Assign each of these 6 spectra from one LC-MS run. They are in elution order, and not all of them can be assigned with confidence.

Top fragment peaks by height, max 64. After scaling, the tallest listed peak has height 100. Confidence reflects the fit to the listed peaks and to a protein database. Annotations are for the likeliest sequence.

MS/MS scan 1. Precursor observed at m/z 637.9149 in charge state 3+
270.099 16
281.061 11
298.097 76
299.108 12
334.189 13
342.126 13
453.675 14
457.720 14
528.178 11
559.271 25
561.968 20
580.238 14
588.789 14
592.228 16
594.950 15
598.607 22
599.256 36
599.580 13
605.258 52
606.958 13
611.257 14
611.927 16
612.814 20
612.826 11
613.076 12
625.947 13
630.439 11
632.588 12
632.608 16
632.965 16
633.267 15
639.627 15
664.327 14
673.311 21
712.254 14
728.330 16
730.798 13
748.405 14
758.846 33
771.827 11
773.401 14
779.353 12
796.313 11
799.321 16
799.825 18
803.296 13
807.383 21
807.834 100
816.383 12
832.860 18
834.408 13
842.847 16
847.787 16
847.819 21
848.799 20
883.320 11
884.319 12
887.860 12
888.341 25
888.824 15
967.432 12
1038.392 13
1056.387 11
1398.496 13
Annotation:
- y(5), 559.271
- y(6), 673.311
- y(11)^2+, 730.798
- y(13)^2+, 807.834
- y(14)^2+, 887.860
- b(2), 298.097
- b(13)^2+, 847.819
- b(14)^2+, 883.320
- y(13)-H3PO4^2+, 758.846
- y(13)-NH3^2+, 799.321
- a(2), 270.099
- prec-H3PO4^3+, 605.258
- y(13)-NH3^2+ M+1, 799.825
Peptide call: HC[+57.0215]PGYRDS[+79.9663]WNPEDAK, medium, 80%; HC[+57.0215]PGY[+79.9663]RDSWNPEDAK, very low, 15%
The site of the modification is ambiguous.

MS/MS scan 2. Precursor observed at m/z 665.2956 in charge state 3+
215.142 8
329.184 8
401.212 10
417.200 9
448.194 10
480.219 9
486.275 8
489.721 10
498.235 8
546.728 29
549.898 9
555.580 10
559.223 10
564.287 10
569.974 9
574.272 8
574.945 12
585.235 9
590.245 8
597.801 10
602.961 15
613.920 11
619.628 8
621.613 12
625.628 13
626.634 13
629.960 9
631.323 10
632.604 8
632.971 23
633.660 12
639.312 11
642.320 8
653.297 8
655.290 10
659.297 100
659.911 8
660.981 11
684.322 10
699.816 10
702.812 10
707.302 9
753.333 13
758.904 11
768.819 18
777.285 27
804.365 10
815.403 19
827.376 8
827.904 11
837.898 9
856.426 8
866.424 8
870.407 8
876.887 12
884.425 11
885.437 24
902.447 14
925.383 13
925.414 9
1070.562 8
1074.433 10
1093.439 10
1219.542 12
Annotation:
- y(6), 777.285
- y(9)^2+, 546.728
- y(10)^2+, 590.245
- y(13)^2+, 768.819
- y(14)^3+, 555.580
- b(7), 815.403
- b(8), 902.447
- y(5)-H3PO4, 564.287
- y(9)-H2O, 1074.433
- y(11)-H3PO4^2+, 597.801
- b(6)-H2O, 684.322
- b(8)-H2O, 884.425
- a(2), 215.142
- prec-H2O^3+, 659.297
Peptide call: ELSKEDLSPAFDHS[+79.9663]PNK, fairly high, 90%

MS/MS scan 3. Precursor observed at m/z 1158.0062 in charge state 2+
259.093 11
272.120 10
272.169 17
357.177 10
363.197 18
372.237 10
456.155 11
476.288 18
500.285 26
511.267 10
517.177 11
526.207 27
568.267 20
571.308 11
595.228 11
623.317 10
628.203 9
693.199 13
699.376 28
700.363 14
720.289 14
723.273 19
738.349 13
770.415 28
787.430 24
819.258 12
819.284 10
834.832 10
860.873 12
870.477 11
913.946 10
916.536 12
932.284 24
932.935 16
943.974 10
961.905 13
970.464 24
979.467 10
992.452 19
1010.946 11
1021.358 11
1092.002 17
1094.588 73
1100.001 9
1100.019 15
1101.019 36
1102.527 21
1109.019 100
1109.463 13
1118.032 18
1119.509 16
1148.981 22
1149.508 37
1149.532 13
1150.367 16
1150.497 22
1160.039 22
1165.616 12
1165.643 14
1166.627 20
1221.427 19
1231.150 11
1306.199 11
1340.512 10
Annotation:
- y(2), 272.169
- y(4), 500.285
- y(7), 699.376
- y(8), 770.415
- y(12), 1094.588
- y(13), 1165.643
- y(20)^2+, 992.452
- b(5), 526.207
- b(6), 693.199
- b(9), 1021.358
- b(10), 1150.367
- b(11), 1221.427
- b(6)-H3PO4, 595.228
- b(8)-H2O, 932.284
- prec-H3PO4^2+, 1109.019
- prec-NH3^2+, 1149.508
Peptide call: EMAHGS[+79.9663]QEAEAPGAVAGAAEVPR, fairly high, 90%

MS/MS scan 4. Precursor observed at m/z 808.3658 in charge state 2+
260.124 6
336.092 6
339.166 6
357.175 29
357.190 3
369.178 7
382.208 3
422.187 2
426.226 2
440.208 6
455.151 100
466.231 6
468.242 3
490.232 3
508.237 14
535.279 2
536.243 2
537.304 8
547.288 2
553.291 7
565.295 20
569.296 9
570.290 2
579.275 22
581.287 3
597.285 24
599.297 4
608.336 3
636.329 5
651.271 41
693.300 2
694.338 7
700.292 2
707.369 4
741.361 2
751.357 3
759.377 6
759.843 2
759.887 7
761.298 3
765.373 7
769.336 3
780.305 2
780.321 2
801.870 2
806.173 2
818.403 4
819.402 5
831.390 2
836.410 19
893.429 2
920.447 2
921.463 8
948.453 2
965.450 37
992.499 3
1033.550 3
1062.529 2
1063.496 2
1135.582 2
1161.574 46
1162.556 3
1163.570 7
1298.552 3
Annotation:
- y(4), 455.151
- y(6), 651.271
- y(7), 780.321
- b(6), 597.285
- b(7), 694.338
- b(8), 765.373
- b(9), 836.410
- b(10), 965.450
- b(12), 1161.574
- y(3)-H3PO4, 260.124
- y(4)-H3PO4, 357.175
- y(6)-H3PO4, 553.291
- y(10)-H3PO4, 921.463
- y(11)-H3PO4, 992.499
- b(5)-H2O, 508.237
- b(6)-H2O, 579.275
- b(9)-H2O, 818.403
- prec-H3PO4^2+, 759.377
- int. PAS[+79.9663], 336.092
- int. EAAP, 369.178
- int. PAAEP, 466.231
- int. PVEAA, 468.242
- int. PVEAAP, 565.295
Peptide call: EPVEAAPAAEPVPAS[+79.9663]T, fairly high, 85%; EPVEAAPAAEPVPAST[+79.9663], very low, 10%
The site of the modification is ambiguous.

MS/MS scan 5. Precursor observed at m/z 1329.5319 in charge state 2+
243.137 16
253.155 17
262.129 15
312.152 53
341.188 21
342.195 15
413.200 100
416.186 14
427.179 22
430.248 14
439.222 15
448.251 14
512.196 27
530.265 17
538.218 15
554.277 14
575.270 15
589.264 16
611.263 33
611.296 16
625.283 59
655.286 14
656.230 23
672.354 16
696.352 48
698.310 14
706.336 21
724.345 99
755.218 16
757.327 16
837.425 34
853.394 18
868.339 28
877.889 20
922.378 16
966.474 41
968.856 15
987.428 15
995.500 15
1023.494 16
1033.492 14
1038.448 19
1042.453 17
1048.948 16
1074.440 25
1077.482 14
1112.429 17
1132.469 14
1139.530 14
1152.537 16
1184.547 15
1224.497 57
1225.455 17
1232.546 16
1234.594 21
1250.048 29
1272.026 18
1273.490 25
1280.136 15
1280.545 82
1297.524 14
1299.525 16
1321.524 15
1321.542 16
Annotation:
- b(4), 413.200
- b(6), 625.283
- b(7), 724.345
- b(8), 837.425
- b(9), 966.474
- b(10), 1023.494
- b(11), 1152.537
- y(19)-H3PO4^2+, 1074.440
- b(7)-H2O, 706.336
- a(7), 696.352
- a(10), 995.500
- prec-H3PO4^2+, 1280.545
- prec-CH4SO^2+, 1297.524
- int. PDV, 312.152
- int. DPDV, 427.179
- int. PSDPD, 512.196
- int. PDVLE, 554.277
- int. PSDPDV, 611.263
Peptide call: LPSDPDVLEGEVTDEDEEAEM[+15.9949]S[+79.9663]R, medium, 70%; LPSDPDVLEGEVT[+79.9663]DEDEEAEM[+15.9949]SR, very low, 20%
The site of the modification is ambiguous.

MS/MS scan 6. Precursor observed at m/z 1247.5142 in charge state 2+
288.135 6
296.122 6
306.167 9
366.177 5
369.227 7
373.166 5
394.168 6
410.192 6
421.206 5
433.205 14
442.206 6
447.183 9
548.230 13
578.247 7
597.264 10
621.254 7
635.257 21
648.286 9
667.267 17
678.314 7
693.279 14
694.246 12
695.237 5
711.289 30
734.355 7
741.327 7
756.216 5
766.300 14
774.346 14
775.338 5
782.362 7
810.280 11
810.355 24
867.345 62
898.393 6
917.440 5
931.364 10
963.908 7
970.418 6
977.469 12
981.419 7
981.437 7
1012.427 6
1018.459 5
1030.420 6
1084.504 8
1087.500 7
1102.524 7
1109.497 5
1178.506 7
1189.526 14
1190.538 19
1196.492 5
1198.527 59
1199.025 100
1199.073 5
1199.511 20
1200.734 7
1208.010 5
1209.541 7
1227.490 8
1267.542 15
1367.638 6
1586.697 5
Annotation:
- y(3), 433.205
- y(4), 548.230
- y(5), 635.257
- y(6), 766.300
- y(7), 867.345
- y(9), 1109.497
- y(10), 1196.492
- y(11), 1267.542
- y(14), 1586.697
- b(6), 694.246
- b(11), 1227.490
- b(13)^2+, 693.279
- y(10)-H2O, 1178.506
- b(7)-H3PO4, 711.289
- b(8)-H3PO4, 810.355
- prec-H3PO4^2+, 1198.527
- int. YVAS, 421.206
- prec-H3PO4^2+ M+1, 1199.025
Peptide call: [-17.0265]-QTS[+79.9663]KGEDVGYVASEITMSDEER, medium, 70%; [-17.0265]-QT[+79.9663]SKGEDVGYVASEITMSDEER, very low, 25%
The site of the modification is ambiguous.

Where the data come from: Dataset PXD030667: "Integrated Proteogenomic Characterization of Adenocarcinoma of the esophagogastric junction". Origin (species): Homo sapiens. Proteins were digested with trypsin. Instrument: autoflex.